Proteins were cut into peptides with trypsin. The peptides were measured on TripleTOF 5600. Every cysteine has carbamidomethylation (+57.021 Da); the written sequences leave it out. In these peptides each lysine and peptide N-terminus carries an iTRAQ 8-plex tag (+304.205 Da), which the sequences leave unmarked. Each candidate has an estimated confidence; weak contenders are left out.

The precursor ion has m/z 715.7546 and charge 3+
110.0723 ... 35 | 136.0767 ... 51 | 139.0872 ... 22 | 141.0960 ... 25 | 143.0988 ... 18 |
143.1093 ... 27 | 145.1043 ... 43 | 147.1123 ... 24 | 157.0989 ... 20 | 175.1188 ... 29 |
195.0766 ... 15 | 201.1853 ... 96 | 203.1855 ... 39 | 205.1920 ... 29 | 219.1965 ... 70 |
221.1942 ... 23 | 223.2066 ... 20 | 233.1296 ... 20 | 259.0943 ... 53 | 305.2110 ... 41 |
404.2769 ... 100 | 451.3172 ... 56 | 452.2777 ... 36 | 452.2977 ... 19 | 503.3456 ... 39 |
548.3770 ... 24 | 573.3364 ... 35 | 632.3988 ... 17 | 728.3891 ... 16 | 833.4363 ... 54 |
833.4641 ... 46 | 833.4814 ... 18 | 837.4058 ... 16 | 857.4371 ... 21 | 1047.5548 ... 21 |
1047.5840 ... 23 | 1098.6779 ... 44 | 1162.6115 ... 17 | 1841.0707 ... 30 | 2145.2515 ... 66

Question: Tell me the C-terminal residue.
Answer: Arginine (R)

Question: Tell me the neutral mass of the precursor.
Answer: 2144.242 Da, i.e. (m/z − 1.00728) × 3.

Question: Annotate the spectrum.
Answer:
y1 +R 175.1188
y5 573.3364
y9 1047.5840
y10 +D 1162.6115
b1 +F 452.2777
b4 +KVD 1098.6779
precursor 2145.2515
Y immonium 136.0767
whole tag 305.2110

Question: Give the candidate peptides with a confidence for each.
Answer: FKVDLTPYPTISR
Probability: 99%
Not ruled out: -

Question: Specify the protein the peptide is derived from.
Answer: maleylacetoacetate isomerase (GSTZ1, A0ABI7ZPM4), residues 183 to 195.